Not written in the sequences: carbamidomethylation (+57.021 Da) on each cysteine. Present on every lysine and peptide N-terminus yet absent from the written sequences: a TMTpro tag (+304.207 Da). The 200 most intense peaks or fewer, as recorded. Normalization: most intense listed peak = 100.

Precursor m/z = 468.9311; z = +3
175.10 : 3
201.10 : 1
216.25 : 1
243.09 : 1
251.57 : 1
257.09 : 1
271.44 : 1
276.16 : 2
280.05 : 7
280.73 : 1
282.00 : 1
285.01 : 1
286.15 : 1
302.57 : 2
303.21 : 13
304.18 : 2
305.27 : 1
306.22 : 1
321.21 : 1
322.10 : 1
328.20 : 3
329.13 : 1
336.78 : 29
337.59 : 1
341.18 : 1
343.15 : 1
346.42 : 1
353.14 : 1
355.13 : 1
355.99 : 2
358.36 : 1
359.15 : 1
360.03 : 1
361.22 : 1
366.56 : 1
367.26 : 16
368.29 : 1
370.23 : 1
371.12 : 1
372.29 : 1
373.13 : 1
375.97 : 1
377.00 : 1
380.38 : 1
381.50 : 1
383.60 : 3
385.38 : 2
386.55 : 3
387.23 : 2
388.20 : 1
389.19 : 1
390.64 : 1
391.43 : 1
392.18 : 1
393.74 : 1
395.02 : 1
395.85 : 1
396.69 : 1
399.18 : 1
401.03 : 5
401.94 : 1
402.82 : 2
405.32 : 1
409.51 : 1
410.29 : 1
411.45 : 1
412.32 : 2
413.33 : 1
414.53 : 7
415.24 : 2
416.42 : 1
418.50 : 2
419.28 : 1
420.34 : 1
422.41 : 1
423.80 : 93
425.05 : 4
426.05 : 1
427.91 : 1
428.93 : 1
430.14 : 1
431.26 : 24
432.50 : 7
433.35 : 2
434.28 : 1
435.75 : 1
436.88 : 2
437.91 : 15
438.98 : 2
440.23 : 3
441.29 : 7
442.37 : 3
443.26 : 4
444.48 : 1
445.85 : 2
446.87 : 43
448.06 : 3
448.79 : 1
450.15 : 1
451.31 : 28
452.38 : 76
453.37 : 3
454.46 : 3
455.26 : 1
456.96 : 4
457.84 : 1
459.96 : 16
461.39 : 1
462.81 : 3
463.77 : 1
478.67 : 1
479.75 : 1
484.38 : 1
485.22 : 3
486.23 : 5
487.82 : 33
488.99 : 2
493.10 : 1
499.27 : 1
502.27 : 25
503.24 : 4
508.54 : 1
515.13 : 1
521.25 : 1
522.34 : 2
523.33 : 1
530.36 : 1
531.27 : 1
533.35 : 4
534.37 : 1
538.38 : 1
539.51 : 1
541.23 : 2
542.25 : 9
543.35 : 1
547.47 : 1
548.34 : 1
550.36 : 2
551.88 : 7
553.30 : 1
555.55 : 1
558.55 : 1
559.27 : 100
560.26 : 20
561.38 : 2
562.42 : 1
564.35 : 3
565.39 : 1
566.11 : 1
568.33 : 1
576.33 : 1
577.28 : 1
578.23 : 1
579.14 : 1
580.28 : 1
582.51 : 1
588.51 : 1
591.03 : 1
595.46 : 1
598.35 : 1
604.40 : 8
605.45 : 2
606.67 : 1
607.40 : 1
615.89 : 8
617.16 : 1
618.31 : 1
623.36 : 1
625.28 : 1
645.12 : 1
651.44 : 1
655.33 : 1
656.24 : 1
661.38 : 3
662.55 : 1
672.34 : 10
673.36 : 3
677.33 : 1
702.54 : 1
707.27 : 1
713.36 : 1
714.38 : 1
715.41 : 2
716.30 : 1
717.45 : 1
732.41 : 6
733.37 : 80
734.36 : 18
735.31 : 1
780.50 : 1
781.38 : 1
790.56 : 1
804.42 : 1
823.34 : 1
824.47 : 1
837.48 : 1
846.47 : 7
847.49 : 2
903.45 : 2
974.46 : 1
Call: LDAELGAQQR
Probability: 99%
PTMs: only the fixed ones
Calculated mass: 1403.7693 Da
Bond coverage: 8 of 9
Source protein: Synemin (SYNM, O15061)
Location: 109-118
Taxon: Homo sapiens
Fragment ions: 559.27 y5 | 423.80 b5^2 | 733.37 b4 | 452.38 b6^2 | 487.82 b7^2 | 336.78 y6^2 | 502.27 y4 | 431.26 y3 | 560.26 y5 13C | 734.36 b4 13C | 367.26 b4^2 | 303.21 y2 | 672.34 y6 | 542.25 y5-17 | 604.40 b3 | 615.89 b9^2 | 551.88 b8^2 | 280.05 y5^2 | 846.47 b5 | 443.26 b6-18^2 | 503.24 y4 13C | 533.35 b2 | 673.36 y6 13C | 175.10 y1 | 847.49 b5 13C | 605.45 b3 13C | 543.35 y5-17 13C | 534.37 b2 13C

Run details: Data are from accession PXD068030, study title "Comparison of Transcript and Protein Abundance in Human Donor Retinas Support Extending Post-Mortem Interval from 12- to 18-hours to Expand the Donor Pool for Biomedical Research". The origin of the sample is Homo sapiens. Enzymatic digestion was performed using trypsin. The mass spectrometer used was Orbitrap Eclipse, with CID as the fragmentation method. Fragment tolerance: 0.5 m/z.